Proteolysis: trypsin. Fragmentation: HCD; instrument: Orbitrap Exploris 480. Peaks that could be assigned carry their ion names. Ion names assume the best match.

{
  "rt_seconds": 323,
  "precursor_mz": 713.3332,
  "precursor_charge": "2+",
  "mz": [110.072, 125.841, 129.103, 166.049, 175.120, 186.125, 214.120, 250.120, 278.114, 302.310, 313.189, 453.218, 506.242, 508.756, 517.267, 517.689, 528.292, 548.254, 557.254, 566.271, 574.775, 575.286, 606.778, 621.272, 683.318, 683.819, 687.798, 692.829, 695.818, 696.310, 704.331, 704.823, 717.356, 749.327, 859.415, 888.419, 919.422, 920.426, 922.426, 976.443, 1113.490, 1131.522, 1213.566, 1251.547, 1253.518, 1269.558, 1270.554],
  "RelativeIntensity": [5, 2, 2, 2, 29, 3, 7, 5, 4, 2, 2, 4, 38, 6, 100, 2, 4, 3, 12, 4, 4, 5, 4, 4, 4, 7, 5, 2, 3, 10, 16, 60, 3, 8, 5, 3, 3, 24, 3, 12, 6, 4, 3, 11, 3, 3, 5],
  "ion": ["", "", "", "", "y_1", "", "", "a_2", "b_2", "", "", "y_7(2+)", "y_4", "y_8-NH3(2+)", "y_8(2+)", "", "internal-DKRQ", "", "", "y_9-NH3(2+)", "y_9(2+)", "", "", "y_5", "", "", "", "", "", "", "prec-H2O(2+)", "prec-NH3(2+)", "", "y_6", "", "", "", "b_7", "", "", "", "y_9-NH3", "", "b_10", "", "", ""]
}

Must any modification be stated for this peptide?
No modification to report.

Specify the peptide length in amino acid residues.
The peptide has 11 residues.

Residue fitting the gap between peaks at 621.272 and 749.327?
The difference is 128.055, which corresponds to glutamine (Q), residue mass 128.059.

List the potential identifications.
* NYDKRQDMAER: confident
Further peaks fit a co-eluting peptide: NVVHGSDSPASAER (2+), giving 214.120 b_2; 313.189 b_3; 717.356 y_7; 976.443 y_10; 1113.490 y_11